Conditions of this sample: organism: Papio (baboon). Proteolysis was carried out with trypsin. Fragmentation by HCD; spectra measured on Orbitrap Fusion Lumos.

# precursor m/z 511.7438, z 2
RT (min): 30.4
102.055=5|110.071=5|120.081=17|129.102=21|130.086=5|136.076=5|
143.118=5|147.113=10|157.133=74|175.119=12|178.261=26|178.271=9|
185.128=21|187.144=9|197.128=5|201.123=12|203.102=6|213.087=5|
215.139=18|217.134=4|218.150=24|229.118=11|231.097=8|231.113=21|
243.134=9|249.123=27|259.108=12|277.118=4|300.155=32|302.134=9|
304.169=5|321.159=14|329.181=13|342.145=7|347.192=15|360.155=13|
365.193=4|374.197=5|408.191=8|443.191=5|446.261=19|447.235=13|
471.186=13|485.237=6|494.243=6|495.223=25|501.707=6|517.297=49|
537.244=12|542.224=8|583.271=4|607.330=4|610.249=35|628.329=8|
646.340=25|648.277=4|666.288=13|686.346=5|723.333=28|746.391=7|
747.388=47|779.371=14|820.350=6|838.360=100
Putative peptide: ALDLDSSC[Propionamide]K
Posterior probability: 0.75
Could also be: none
Neutral mass: 1021.473 Da
Assignments: 129.102 y1-H2O, 130.086 y1-NH3, 147.113 y1, 157.133 a2, 185.128 b2, 300.155 b3, 321.159 y2, 408.191 y3, 495.223 y4, 610.249 y5, 723.333 y6, 820.350 y7-H2O, 838.360 y7